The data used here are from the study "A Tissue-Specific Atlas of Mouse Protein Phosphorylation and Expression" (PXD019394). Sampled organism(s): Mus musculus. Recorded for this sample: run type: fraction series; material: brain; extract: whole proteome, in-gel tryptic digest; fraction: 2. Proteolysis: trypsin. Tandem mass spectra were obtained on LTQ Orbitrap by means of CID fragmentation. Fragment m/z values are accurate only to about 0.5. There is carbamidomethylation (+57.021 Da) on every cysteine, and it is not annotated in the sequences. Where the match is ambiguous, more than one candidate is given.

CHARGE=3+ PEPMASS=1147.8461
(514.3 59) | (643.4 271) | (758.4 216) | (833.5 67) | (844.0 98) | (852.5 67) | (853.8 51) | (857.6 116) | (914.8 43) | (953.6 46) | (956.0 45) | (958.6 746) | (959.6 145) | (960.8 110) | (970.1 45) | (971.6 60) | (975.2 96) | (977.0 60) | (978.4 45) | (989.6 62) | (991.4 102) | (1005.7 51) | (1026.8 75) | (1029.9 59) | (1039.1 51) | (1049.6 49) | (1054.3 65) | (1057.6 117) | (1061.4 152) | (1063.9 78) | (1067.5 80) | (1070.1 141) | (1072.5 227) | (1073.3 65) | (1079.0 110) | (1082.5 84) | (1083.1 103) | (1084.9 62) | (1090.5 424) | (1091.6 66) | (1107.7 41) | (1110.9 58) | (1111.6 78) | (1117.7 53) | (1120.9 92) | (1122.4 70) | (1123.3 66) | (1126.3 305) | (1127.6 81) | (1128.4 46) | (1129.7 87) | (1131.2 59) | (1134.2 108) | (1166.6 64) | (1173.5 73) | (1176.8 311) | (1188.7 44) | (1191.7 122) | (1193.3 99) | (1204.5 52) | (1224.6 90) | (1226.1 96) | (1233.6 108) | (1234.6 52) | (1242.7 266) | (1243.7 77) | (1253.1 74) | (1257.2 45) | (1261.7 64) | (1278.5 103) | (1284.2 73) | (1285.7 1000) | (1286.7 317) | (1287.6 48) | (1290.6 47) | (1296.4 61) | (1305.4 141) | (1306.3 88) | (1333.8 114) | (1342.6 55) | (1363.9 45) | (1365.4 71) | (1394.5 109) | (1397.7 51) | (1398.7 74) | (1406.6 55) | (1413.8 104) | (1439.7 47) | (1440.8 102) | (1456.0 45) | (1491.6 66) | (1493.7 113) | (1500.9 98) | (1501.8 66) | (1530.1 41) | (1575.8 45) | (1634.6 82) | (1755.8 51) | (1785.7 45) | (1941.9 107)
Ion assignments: y5 643.4, y6 +D 758.4, y7 +V 857.6, y8 +T 958.6, y9 +V 1057.6, y10 +M 1188.7, y11 +P 1285.7, y12 +Q 1413.8, y13 +S 1500.9, y14 2+ +W 844.0, y16 2+ +FD 975.2, y17 2+ +Q 1039.1, y18 2+ +S 1082.5, y19 2+ +S 1126.3, y20 2+ +T 1176.8, y21 2+ +V 1226.1, y22 2+ +A 1261.7, y23 2+ +S 1305.4, b9 833.5, b11 +SA 991.4, b12 +V 1090.5, b13 +T 1191.7, b14 +S 1278.5, b16 +SQ 1493.7, b18 +FD 1755.8, b19 +W 1941.9, b19 2+ 971.6, b21 2+ +SQ 1079.0, b22 2+ +P 1127.6, b23 2+ +M 1193.3, b24 2+ +V 1242.7, b26 2+ +TV 1342.6, b31 2+ 1634.6, b12-H2O 1072.5, b13-H2O 1173.5, b21-H2O 2+ 1070.1, b24-H2O 2+ 1233.6, b25-H2O 2+ 1284.2, b26-H2O 2+ 1333.8, y8 isotope 959.6, b12 isotope 1091.6, y11 isotope 1286.7, y13 isotope 1501.8
Leading candidate: SDGGSGADWSAVTSSQFDWSQPMVTVDEEPLR (0.99)
Monoisotopic mass: 3440.5103 Da | Bonds covered: 19 of 31 | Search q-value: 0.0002 | Precursor neutral mass: 3440.516 Da | Order taken from the database: S1-W9, F17-D18, E28-L31